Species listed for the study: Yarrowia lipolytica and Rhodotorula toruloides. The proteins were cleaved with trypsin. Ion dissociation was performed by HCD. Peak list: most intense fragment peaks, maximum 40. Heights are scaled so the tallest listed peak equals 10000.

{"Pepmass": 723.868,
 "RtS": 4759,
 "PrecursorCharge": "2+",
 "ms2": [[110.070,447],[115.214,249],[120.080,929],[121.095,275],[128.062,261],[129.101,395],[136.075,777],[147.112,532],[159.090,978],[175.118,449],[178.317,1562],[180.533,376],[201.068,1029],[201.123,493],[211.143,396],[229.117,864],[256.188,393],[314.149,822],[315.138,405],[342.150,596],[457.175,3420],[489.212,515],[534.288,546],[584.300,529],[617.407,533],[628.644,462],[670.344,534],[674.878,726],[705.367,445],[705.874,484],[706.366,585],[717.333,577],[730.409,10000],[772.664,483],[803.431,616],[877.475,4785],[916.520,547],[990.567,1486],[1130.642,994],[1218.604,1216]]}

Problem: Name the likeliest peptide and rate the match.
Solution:
1) LDC(nem)LFPVTSQAK - very high

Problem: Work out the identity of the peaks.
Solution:
m/z 730.409: y7
m/z 877.475: y8
m/z 457.175: b3
m/z 990.567: y9
m/z 1218.604: y10
m/z 120.080: F immonium
m/z 229.117: b2
m/z 342.150: int C(nem)L
m/z 717.333: b5
m/z 534.288: y5
m/z 147.112: y1
m/z 584.300: int PVTSQA
m/z 489.212: int C(nem)LF
m/z 201.123: a2
m/z 129.101: y1-H2O